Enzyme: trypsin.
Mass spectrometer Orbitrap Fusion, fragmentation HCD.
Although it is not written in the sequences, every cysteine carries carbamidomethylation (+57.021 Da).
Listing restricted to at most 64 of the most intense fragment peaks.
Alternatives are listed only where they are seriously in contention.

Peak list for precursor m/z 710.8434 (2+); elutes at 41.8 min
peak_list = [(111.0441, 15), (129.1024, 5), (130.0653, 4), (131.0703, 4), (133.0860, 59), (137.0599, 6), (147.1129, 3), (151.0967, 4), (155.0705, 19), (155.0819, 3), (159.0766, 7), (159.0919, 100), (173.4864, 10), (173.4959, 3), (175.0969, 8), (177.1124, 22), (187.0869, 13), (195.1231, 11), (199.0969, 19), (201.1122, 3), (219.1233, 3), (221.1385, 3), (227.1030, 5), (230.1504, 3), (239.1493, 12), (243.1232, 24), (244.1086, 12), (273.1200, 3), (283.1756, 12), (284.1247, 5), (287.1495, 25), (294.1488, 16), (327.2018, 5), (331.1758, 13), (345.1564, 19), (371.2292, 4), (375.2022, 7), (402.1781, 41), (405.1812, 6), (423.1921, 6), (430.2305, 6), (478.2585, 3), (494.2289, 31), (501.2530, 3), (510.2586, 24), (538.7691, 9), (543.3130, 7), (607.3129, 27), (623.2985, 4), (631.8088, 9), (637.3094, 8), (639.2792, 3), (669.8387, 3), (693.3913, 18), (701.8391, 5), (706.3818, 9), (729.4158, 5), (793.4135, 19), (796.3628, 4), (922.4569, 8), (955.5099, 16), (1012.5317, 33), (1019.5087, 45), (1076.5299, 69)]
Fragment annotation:
m/z 147.1129: y1 +K
m/z 294.1488: y2 +M(+15.99)
m/z 423.1921: y3 +E
m/z 494.2289: y4 +A
m/z 607.3129: y5 +I
m/z 706.3818: y6 +V
m/z 793.4135: y7 +S
m/z 922.4569: y8 +E
m/z 1019.5087: y9 +P
m/z 510.2586: y9++
m/z 1076.5299: y10 +G
m/z 538.7691: y10++
m/z 631.8088: y11++ +W
m/z 159.0766: b2 +TG
m/z 345.1564: b3 +W
m/z 402.1781: b4 +G
m/z 129.1024: y1-H2O
m/z 230.1504: y2-CH4SO
m/z 405.1812: y3-H2O
m/z 430.2305: y4-CH4SO
m/z 543.3130: y5-CH4SO
m/z 729.4158: y7-CH4SO
m/z 955.5099: y9-CH4SO
m/z 478.2585: y9-CH4SO++
m/z 501.2530: y9-H2O++
m/z 1012.5317: y10-CH4SO
m/z 623.2985: y11-NH3++
m/z 796.3628: b8-H2O
m/z 701.8391: p-H2O++
m/z 155.0819: GP internal
m/z 227.1030: PE internal
m/z 244.1086: GW internal
m/z 284.1247: GPE internal
m/z 371.2292: SVIA internal
m/z 159.0919: immonium W
Peptide: TGWGPESVIAEM(+15.99)K (confidence 99%)
Mods: oxidation on M12
Formula: C62H97N15O21S
Mass error: +1.3 ppm
Share of listed intensity explained: 63%
Measured neutral mass: 1419.672 Da